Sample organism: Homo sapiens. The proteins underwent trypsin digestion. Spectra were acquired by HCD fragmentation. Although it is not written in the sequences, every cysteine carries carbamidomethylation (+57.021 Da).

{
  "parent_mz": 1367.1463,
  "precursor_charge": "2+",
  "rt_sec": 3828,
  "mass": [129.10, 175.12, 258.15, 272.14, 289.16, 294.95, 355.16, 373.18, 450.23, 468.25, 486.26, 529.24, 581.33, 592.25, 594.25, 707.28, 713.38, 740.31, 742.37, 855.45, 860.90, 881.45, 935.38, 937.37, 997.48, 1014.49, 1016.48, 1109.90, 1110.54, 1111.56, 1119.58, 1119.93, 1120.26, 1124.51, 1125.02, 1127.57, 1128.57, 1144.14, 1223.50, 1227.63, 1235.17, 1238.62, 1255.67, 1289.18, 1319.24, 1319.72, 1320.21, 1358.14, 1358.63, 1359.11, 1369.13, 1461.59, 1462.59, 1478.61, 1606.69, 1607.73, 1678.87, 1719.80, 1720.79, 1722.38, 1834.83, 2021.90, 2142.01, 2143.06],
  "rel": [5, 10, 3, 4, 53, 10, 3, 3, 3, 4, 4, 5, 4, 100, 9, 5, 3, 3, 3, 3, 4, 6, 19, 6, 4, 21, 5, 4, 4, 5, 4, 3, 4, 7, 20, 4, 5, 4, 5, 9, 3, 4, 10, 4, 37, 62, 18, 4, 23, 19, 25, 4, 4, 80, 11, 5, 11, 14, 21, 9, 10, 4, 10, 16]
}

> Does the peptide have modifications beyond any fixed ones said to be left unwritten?
No modifications to list.

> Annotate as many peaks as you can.
  175.12 y1
  258.15 b3
  272.14 y2-NH3
  289.16 y2
  373.18 int GSID
  468.25 b5-H2O
  486.26 b5
  529.24 int DLNW
  581.33 b6-H2O
  592.25 y5
  707.28 y6
  713.38 b7
  881.45 b8-H2O
  935.38 y8
  997.48 b9-NH3
  1014.49 b9
  1110.54 b10-NH3
  1124.51 y20++
  1127.57 b10
  1128.57 b10 isotope
  1223.50 y11
  1255.67 b11
  1358.14 parent-H2O++
  1358.63 parent-NH3++
  1461.59 y14-NH3
  1462.59 y14-NH3 isotope
  1478.61 y14
  1606.69 y15
  1719.80 y16
  1720.79 y16 isotope
  1834.83 y17
  2142.01 b20

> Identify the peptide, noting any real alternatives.
LGSIDLNWDLKPASSSNPMDGMDNR (confidence 0.95)

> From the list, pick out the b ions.
b3, b5, b7, b9, b10, b11 and b20.